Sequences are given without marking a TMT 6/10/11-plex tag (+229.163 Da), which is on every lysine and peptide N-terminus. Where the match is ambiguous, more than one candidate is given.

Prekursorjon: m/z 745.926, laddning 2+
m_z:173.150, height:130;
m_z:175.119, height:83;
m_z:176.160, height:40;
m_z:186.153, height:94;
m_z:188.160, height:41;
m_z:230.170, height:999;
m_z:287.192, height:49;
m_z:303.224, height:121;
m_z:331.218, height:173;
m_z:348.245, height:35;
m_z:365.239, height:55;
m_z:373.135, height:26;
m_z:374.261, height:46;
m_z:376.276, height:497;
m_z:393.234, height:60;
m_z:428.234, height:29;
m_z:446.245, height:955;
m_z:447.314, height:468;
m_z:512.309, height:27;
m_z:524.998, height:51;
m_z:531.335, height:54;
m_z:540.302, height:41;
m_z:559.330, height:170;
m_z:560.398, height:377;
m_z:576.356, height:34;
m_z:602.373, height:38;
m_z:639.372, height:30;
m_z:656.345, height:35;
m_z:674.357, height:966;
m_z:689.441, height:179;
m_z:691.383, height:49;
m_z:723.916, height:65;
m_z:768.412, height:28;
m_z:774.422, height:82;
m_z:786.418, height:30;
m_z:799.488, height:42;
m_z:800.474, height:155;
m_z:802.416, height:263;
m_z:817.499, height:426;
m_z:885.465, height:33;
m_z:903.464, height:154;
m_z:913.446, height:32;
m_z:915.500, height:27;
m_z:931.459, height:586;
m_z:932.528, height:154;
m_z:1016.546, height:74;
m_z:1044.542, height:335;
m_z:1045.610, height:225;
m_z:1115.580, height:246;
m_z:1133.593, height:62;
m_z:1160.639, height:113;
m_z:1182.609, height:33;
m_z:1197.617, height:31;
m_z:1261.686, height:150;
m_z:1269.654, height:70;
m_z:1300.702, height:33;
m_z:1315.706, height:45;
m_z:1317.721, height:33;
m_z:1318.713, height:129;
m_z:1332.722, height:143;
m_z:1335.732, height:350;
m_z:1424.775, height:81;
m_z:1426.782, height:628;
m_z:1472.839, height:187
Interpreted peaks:
| m/z | ion |
|---|---|
| 376.276 | y1 +K |
| 447.314 | y2 +A |
| 560.398 | y3 +L |
| 689.441 | y4 +E |
| 817.499 | y5 +Q |
| 932.528 | y6 +D |
| 1045.610 | y7 +L |
| 1160.639 | y8 +D |
| 331.218 | b1 +T |
| 446.245 | b2 +D |
| 559.330 | b3 +L |
| 674.357 | b4 +D |
| 802.416 | b5 +Q |
| 931.459 | b6 +E |
| 1044.542 | b7 +L |
| 1115.580 | b8 +A |
| 799.488 | y5-H2O |
| 800.474 | y5-NH3 |
| 915.500 | y6-NH3 |
| 428.234 | b2-H2O |
| 656.345 | b4-H2O |
| 913.446 | b6-H2O |
| 303.224 | a1 |
| 531.335 | a3 |
| 774.422 | a5 |
| 903.464 | a6 |
| 1016.546 | a7 |
| 373.135 | internal DQE |
| 230.170 | whole tag |
What it could be:
1. TDLDQELAK	confident, 99%
Formula: C59[13C]8H113N13[15N]2O22 | Intensity explained: 72% | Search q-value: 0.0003 | Precursor neutral mass: 1489.837 Da | Order not fixed by the main ion series: none

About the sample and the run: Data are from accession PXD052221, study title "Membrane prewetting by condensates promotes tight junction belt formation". Biological source: Canis lupus familiaris. Proteins were digested with trypsin. Acquisition was done on Orbitrap Fusion Lumos.